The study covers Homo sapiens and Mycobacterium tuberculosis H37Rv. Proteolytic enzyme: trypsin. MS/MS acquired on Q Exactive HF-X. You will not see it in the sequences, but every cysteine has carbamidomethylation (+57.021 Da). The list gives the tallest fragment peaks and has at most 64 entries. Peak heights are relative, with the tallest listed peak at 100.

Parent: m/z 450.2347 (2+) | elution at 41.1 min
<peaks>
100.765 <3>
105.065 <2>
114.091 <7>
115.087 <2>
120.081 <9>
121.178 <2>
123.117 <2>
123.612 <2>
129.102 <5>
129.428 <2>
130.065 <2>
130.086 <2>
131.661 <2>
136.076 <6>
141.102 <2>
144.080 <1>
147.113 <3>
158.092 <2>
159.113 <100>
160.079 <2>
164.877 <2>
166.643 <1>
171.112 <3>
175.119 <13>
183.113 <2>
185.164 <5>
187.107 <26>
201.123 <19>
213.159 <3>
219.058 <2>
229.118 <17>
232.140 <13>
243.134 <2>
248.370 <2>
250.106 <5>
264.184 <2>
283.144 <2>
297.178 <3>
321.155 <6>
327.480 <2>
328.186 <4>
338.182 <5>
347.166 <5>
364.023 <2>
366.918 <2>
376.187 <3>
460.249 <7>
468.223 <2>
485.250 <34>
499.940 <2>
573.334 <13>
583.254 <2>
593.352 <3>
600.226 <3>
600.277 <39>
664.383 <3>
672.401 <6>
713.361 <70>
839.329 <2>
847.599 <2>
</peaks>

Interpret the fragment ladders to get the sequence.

The precursor, m/z 450.2347 with charge state 2+, has neutral mass 898.455 Da.

Here is the y series, read from the C-terminus and starting from water plus a proton (19.018):
y1 175.119: +156.101 = R
y2 338.182: +163.063 = Y
y3 485.250: +147.068 = F
y4 600.277: +115.027 = D
y5 713.361: +113.084 = L/I
Step from the last y ion to MH+: 186.10 = tentatively S + V, order unknown

Reading, N- to C-terminus: [186.10 Da]LDFYR (unresolved stretches are given as masses). Read L as L or I.

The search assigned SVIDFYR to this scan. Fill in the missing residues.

SV weighs 186.100, for the gap of 186.10.
The peptide's calculated mass is 898.455 Da.

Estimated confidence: firm, 99%
Assigned peaks:
m/z 175.12: y1
m/z 338.18: y2
m/z 485.25: y3
m/z 600.28: y4
m/z 713.36: y5
m/z 187.11: b2
m/z 158.09: y1-NH3
m/z 321.16: y2-NH3
m/z 468.22: y3-NH3
m/z 583.25: y4-NH3
m/z 159.11: a2
m/z 185.16: int(VI-CO)
m/z 213.16: int(VI)
m/z 376.19: int(IDF)
m/z 120.08: imm(F)
m/z 136.08: imm(Y)
Likely co-fragmented peptide: DLVIIDGR (2+, m/z 450.76): b2 229.12, y2 232.14, b3 328.19, y3 347.17, y4 460.25, y5 573.33, y6 672.40